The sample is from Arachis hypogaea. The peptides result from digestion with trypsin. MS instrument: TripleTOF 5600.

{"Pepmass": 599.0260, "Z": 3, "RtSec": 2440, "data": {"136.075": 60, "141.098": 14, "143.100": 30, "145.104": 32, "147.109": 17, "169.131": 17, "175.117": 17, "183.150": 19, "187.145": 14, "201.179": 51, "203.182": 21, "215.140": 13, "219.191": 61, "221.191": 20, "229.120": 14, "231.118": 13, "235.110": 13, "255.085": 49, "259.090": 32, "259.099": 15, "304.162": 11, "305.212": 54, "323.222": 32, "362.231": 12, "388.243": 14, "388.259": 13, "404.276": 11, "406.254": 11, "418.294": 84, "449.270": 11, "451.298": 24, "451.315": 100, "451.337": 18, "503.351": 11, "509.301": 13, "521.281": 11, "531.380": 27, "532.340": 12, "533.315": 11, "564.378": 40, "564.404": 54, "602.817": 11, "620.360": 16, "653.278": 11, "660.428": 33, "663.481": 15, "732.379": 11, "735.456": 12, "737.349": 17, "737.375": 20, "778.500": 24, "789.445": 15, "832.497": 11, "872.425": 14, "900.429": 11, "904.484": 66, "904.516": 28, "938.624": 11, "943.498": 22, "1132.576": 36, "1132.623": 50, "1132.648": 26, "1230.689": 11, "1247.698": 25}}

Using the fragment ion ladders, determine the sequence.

The 3+ precursor ion, m/z 599.0260, has neutral mass 1794.056 Da.

Take water plus a proton (19.018) as the start and read the y series from the C-terminus:
y1 451.315: +432.297 = K(+304.21)
y2 564.404: +113.089 = L/I
y3 663.481: +99.077 = V
y4 778.500: +115.019 = D
Between the last y ion and the whole peptide (MH+): 1016.56 = an unread stretch

b fragments, read from the N-terminus, starting with one proton (1.007):
b1 418.294: +417.287 = L/I with the terminal +304.21
b2 531.380: +113.086 = L/I
b3 660.428: +129.048 = E
b5 904.484: +244.056 = a gap that could be D + E

From b 904.484, y 778.500 and the neutral mass: 113.09 = L/I

The steps fix [+304.2054]-LLE[244.056 Da]LDVLK[+304.2054], where a mass stands for residues that they leave open. Mass does not tell L from I, so L stands for either.

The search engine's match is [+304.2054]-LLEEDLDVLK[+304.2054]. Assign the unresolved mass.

ED accounts for the 244.056 gap (calc. 244.070).
Its calculated mass is 1794.060 Da, and the precursor gives 1794.056.

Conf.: 0.99
Matched peaks:
451.315,y1
418.294,b1
904.484,b5
305.212,whole tag
564.404,y2
1132.623,b7
660.428,b3
531.380,b2
778.500,y4
663.481,y3